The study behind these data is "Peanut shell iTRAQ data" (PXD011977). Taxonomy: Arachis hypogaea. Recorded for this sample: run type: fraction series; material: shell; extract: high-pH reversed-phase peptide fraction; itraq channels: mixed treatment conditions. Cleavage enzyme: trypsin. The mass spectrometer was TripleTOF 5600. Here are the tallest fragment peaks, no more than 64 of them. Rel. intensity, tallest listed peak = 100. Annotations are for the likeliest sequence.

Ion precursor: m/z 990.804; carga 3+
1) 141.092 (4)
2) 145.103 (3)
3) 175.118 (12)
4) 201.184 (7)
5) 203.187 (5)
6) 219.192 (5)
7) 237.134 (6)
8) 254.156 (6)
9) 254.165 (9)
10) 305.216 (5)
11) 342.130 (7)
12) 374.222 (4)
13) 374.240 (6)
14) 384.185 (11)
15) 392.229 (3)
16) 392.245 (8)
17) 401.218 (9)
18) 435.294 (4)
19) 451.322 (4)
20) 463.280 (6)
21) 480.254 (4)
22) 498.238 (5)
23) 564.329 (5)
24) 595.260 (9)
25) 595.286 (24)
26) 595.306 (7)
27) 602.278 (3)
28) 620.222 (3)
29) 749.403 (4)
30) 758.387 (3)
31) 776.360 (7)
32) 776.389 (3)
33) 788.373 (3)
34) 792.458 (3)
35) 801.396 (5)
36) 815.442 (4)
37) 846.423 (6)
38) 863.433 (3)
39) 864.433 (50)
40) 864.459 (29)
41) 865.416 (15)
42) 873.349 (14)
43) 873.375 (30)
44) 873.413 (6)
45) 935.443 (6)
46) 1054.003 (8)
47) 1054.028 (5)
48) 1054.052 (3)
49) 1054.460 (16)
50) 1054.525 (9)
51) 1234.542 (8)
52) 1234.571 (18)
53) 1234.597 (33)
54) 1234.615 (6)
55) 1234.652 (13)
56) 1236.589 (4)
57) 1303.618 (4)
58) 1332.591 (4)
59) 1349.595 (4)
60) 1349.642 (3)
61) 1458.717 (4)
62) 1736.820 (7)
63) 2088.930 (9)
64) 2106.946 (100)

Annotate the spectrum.
- 2106.95: y17
- 864.43: b6
- 1234.60: y10
- 595.29: internal-PRPED
- 175.12: y1
- 384.19: y3-NH3
- 401.22: y3
- 2088.93: y17-H2O
- 392.25: b1
- 342.13: internal-PED
- 1736.82: b13
- 846.42: b6-H2O
- 463.28: b2
- 935.44: y7
- 498.24: y4-NH3
- 564.33: b3
- 749.40: b5
- 480.25: internal-PRPE
- 1349.60: y11
- 1332.59: y11-NH3
- 435.29: a2
- 1458.72: b11
- 620.22: internal-PEDYN(deam)
- 602.28: y5
- 788.37: y6

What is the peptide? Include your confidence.
(itraq8)-SATGQDPRPEDYN(deam)GIEFWSNPER 99%